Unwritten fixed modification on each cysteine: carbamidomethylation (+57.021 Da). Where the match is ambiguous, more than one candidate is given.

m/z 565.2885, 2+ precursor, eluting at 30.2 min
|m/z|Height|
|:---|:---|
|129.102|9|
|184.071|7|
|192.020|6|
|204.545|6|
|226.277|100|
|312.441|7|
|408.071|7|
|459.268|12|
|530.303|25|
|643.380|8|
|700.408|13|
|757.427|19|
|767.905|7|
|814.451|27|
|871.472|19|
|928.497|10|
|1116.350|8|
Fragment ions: 459.268 = y5; 530.303 = y6; 643.380 = y7; 700.408 = y8; 757.427 = y9; 814.451 = y10; 871.472 = y11; 928.497 = y12; 184.071 = b3-18
Matches:
#1 GGSGGGGGLAAAAAR 99%
Calculated mass: 1128.5636 Da | Share of listed intensity explained: 48% | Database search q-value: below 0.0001 | Precursor neutral mass: 1128.562 Da

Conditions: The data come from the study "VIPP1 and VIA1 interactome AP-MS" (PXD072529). The study's record names Synechocystis sp. PCC 6803 and Chlamydomonas reinhardtii. The study identifies interaction partners of the chloroplast protein VIA1 and the thylakoid remodelling factor VIPP1, using FLAG and anti-VIPP1 co-immunoprecipitation with mass spectrometry in Chlamydomonas reinhardtii under standard and high light, in wild type and via1 backgrounds, with bead-only or untagged controls. A FLAG IP of a tagged VIA1 ortholog in Synechocystis sp. PCC 6803 tests conservation. The proteins underwent trypsin digestion. Spectra were acquired by HCD fragmentation.